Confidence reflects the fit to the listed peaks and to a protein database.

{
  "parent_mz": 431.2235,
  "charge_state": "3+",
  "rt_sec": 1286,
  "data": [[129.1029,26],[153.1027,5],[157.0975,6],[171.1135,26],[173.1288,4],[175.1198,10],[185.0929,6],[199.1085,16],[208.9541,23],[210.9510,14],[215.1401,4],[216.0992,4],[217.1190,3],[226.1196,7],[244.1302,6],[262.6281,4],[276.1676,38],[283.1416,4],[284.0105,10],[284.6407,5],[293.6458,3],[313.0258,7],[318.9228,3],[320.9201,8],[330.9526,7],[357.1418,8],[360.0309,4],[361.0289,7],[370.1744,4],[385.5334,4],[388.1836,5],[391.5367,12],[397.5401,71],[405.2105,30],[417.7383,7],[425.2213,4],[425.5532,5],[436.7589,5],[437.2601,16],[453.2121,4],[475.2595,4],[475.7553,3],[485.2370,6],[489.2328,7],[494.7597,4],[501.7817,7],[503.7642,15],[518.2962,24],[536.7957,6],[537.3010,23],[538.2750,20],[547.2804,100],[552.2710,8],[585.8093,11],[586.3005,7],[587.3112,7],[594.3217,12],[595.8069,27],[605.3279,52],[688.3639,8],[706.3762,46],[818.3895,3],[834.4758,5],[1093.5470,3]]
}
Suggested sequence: TPSGDKTSLETR (prob. 99%)
Modified residues: none | Calculated monoisotopic mass: 1290.6416 Da | Share of listed intensity explained: 67% | Bonds covered: 10 of 11 | Protein match: Annexin A6 (ANXA6, P08133)
Marked peaks: int(PS-CO) at 157.0975 | a2 at 171.1135 | y1 at 175.1198 | int(PS) at 185.0929 | b2 at 199.1085 | int(DK) at 244.1302 | y2 at 276.1676 | b6-H2O(2+) at 284.6407 | b6(2+) at 293.6458 | int(PSGD) at 357.1418 | y3-NH3 at 388.1836 | y11(3+) at 397.5401 | y3 at 405.2105 | y7(2+) at 417.7383 | precursor-H2O(3+) at 425.2213 | precursor-H2O(3+) isotope at 425.5532 | int(PSGDK) at 485.2370 | y9-H2O(2+) at 494.7597 | y9(2+) at 503.7642 | y4 at 518.2962 | y10-H2O(2+) at 538.2750 | y10(2+) at 547.2804 | y5-H2O at 587.3112 | y11(2+) at 595.8069 | y5 at 605.3279 | y6-H2O at 688.3639 | y6 at 706.3762 | y7 at 834.4758 | y10 at 1093.5470

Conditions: The sample was obtained from Homo sapiens. Fragmentation: HCD.